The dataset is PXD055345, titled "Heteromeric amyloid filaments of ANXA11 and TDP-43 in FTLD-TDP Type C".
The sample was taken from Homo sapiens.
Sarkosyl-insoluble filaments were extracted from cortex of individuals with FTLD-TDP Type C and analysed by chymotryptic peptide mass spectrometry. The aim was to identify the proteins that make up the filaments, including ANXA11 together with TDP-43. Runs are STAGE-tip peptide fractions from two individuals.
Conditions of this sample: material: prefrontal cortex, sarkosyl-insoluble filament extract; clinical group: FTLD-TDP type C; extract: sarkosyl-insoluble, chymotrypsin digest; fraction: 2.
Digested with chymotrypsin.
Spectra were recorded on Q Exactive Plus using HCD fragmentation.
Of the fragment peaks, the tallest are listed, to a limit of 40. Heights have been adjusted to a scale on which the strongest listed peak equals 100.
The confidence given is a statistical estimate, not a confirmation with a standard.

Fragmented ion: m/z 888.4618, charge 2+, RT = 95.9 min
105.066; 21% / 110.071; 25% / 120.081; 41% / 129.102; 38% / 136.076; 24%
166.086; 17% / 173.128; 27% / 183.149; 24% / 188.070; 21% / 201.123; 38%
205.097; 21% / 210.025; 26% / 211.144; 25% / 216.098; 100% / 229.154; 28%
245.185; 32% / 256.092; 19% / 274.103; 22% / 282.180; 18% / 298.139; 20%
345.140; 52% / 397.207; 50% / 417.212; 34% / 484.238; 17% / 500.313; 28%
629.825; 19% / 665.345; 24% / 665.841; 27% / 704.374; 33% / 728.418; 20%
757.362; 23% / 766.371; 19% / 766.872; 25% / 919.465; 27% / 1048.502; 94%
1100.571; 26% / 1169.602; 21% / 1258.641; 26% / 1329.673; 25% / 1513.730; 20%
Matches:
* SQEPQLHVEPLADSLL - 90%
Monoisotopic mass: 1774.9101 Da | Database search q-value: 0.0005 | Protein's organism: Homo sapiens | Order taken from the database: S1-Q2, P4-V8, P10-L11, D13-S14
Marked peaks: 110.07: immonium H, 173.13: int. SL-CO, 183.15: int. PL-CO, 201.12: int. SL, 211.14: int. PL, 216.10: b2, 245.19: y2, 256.09: int. ADS-H2O, 274.10: int. ADS, 282.18: int. PLA, 345.14: b3, 397.21: int. PLAD, 484.24: int. PLADS, 629.83: b11^2, 665.35: b12^2, 665.84: b12^2 isotope, 704.37: int. PQLHVE, 728.42: y7, 757.36: b14-H2O^2, 766.37: b14^2, 766.87: b14^2 isotope, 919.47: b8, 1048.50: b9, 1258.64: b11, 1329.67: b12, 1513.73: b14-H2O